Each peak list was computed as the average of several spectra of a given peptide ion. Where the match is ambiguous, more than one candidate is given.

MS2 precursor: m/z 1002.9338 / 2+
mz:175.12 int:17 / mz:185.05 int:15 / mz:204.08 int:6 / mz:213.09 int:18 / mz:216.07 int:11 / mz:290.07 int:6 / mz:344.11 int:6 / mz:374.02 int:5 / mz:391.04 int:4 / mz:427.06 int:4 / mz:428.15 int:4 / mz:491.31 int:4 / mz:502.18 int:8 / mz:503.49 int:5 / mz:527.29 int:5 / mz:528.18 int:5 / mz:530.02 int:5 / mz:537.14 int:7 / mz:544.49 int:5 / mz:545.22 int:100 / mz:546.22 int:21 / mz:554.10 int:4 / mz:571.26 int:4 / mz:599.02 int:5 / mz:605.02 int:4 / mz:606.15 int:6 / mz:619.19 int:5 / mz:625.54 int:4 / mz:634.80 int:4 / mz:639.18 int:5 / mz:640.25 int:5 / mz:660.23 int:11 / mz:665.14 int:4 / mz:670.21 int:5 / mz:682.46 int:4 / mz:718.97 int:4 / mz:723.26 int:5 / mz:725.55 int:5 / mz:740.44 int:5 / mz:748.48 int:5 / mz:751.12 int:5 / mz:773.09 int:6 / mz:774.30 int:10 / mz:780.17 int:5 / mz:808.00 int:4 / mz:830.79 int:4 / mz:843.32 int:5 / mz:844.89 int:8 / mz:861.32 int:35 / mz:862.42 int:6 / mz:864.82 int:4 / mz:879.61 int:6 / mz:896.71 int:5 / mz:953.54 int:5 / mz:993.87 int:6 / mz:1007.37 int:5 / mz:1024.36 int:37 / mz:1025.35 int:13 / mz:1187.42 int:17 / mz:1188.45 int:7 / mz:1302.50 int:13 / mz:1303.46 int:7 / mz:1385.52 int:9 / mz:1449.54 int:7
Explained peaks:
y1	175.12
y2	290.07
y5	545.22
y6	660.23
y7	774.30
y8	861.32
y9	1024.36
y10	1187.42
y11	1302.50
y12	1449.54
b2	213.09
b4	428.15
y3-NH3	344.11
y5-H2O	527.29
y8-H2O	843.32
y9-NH3	1007.37
a2	185.05
p-H2O²⁺	993.87
y5 M+1	546.22
y8 M+1	862.42
y9 M+1	1025.35
y10 M+1	1188.45
y11 M+1	1303.46
Possible peptides:
1. VLSQQM[+15.9949]DYYSNDPSADR (confident)
Theoretical neutral mass: 2003.8531 Da
Explained intensity: 63%
Residues the ladder does not order: V1-L2, S3-Q4, P13-A15

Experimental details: The origin of the sample is Zea mays. Fragmentation was done with HCD. Expect fragment mass errors of up to 0.5 m/z.